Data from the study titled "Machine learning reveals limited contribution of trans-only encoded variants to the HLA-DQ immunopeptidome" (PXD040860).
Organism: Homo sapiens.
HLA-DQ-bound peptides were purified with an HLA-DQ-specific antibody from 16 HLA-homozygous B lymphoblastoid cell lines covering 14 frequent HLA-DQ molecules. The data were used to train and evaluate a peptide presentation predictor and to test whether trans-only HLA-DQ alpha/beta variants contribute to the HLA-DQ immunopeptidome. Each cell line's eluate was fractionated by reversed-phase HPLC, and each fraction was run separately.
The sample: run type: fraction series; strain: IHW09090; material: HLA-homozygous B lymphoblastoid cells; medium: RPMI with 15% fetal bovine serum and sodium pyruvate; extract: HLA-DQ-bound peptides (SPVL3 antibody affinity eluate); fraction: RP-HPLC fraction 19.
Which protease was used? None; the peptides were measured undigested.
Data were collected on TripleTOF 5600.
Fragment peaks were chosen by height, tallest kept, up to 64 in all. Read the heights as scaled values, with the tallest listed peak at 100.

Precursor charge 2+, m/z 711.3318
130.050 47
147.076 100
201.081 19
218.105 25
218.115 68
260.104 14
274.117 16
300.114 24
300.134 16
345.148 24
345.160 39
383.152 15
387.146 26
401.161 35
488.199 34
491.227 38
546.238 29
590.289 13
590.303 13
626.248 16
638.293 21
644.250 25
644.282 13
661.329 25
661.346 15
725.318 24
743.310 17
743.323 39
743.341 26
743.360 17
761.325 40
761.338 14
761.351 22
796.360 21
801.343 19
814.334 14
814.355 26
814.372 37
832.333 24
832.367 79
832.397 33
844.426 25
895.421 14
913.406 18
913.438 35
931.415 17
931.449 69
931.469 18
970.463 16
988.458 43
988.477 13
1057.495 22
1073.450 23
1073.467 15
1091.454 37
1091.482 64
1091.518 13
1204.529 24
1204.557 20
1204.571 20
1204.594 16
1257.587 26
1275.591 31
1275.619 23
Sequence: SPSDTSSVAVGCLAQ
Match confidence: 99%
Alternatives: -
PTMs: none
Elemental formula: C57H96N16O24S
Share of listed intensity explained: 52%
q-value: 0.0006
Protein's organism: Homo sapiens
Residues whose order the peaks leave open: S1-D4, S6-V8
Marked peaks: 130.050 y1-NH3, 147.076 y1, 218.115 y2, 260.104 VGC internal, 345.160 GCLA internal, 387.146 b4, 488.199 b5, 491.227 y5, 590.303 y6, 644.250 b7-H2O, 661.329 y7, 743.323 b8-H2O, 761.325 b8, 814.355 b9-H2O, 832.367 b9, 913.438 b10-H2O, 931.449 b10, 970.463 b11-H2O, 988.458 b11, 1073.450 b12-H2O, 1091.454 b12, 1204.557 b13, 1257.587 b14-H2O, 1275.591 b14